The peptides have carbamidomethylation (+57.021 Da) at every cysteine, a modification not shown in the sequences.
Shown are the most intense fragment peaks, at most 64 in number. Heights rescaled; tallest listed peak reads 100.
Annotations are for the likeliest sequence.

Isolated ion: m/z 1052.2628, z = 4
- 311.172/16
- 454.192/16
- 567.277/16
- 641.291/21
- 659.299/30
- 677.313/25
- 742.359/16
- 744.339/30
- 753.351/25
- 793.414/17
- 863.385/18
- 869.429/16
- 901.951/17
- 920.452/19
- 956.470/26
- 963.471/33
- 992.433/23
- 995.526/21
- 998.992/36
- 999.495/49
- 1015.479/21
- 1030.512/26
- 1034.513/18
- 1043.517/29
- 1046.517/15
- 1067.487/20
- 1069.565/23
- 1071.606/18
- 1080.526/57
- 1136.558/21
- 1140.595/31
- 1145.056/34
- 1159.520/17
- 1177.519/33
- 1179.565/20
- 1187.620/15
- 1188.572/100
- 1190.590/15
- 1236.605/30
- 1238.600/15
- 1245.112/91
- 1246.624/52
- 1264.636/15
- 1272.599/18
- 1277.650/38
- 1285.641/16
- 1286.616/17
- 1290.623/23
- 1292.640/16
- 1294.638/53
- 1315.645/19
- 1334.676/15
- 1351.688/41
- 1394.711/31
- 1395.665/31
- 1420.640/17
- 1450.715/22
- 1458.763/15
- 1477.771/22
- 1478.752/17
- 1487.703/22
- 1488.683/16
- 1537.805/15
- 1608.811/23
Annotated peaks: 659.30 is b8-H2O, 677.31 is b8, 793.41 is y6, 863.39 is b9, 869.43 is y14^2, 956.47 is y7, 963.47 is y16^2, 992.43 is b10, 998.99 is y17^2, 999.50 is y17^2+i, 1069.57 is y8, 1080.53 is y18^2, 1140.60 is y9, 1145.06 is y19^2, 1159.52 is b12-H2O, 1177.52 is b12, 1179.57 is y20-H2O^2, 1188.57 is y20^2, 1236.61 is y21-NH3^2, 1245.11 is y21^2, 1272.60 is b13-H2O, 1277.65 is y10, 1285.64 is y22-H2O^2, 1294.64 is y22^2, 1394.71 is y24^2, 1477.77 is y12, 1487.70 is b15-H2O, 1488.68 is b15-NH3, 1608.81 is y13
Putative IDs: {"TASSGSSVWEGQLQSLVLSEYASTEMSLHALYMHQLHK": 0.99}
PTMs: none | Formula: C184H285N49O60S2 | Precursor mass error: +0.5 ppm | Bond coverage: 20 of 37 | Taxon: Homo sapiens | Observed mass: 4205.022 Da | Residues whose order the peaks leave open: T1-V8, G11-Q12, L13-Q14, S15-L16, S23-T24, S27-L28, M33-K38

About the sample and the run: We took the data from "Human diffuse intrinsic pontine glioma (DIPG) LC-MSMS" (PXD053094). Species of origin: Homo sapiens. Sample details: material: anti-Flag immunoprecipitate from whole-cell lysate; extract: Flag affinity pull-down, SDS-PAGE gel bands. Protein digestion was performed with trypsin. The measurements used Q Exactive HF as the mass spectrometer and HCD for fragmentation.